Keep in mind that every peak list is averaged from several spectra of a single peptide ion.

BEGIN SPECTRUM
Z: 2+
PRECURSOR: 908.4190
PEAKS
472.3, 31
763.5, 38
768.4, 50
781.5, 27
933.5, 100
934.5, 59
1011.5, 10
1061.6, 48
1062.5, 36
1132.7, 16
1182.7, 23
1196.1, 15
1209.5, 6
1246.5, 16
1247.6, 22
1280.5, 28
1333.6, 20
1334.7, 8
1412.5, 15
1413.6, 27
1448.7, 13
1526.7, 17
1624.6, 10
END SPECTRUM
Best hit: S(+79.97)SIDSNAQLGNITM(+15.99)LR - low; else SS(+79.97)IDSNAQLGNITM(+15.99)LR - low
Peak labels, taking the likeliest candidate: b5-H3PO4 (472.3) | y6 (763.5) | y14 2+ (781.5) | y8 (933.5) | y8 isotope (934.5) | y9 (1061.6) | y9 isotope (1062.5) | y10 (1132.7) | b12-H3PO4 (1182.7) | y11 (1246.5) | b12 (1280.5) | y12 (1333.6) | y12 isotope (1334.7) | y13 (1448.7) | b15-NH3 (1624.6)

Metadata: The origin of the sample is Plasmodium falciparum. Fragmentation | CID. MS2 resolution: low (0.5 m/z tolerance).